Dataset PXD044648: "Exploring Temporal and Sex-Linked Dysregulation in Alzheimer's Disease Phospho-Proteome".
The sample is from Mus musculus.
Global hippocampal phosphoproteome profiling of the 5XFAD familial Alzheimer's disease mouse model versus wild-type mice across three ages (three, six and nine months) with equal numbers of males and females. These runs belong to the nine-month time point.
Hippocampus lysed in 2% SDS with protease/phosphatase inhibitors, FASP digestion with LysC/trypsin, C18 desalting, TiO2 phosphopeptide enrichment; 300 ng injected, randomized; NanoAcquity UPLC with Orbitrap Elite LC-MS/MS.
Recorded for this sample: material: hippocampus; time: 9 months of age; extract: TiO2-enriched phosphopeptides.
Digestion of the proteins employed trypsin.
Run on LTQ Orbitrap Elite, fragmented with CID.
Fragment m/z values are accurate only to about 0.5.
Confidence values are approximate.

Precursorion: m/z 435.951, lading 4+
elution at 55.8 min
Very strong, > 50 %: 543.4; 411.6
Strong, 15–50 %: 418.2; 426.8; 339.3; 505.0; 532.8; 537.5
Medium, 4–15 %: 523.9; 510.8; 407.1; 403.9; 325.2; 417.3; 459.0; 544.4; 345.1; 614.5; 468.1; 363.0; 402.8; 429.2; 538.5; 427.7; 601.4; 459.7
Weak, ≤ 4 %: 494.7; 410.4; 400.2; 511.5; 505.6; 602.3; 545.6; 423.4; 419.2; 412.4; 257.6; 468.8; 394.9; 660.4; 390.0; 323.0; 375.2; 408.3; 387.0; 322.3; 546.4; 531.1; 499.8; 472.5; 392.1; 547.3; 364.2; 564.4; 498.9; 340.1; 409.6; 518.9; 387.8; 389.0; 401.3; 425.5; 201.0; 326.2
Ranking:
  LDREYEEEIHS(ph)LK (99%)
Formula: C72H114N19O29P
Calculated monoisotopic mass: 1739.7767 Da
Bonds covered: 2 of 12
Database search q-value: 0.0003
Taxon: Mus musculus
Measured neutral mass: 1739.775 Da
Marked peaks:
543.4,y12 3+
411.6,precursor-H3PO4 4+
339.3,b5 2+ or y5 2+
505.0,y11 3+
532.8,y8 2+ or b8 2+
523.9,b8-H2O 2+ or y8-H2O 2+
510.8,y12-H3PO4 3+
403.9,y6 2+ or b6 2+
201.0,a2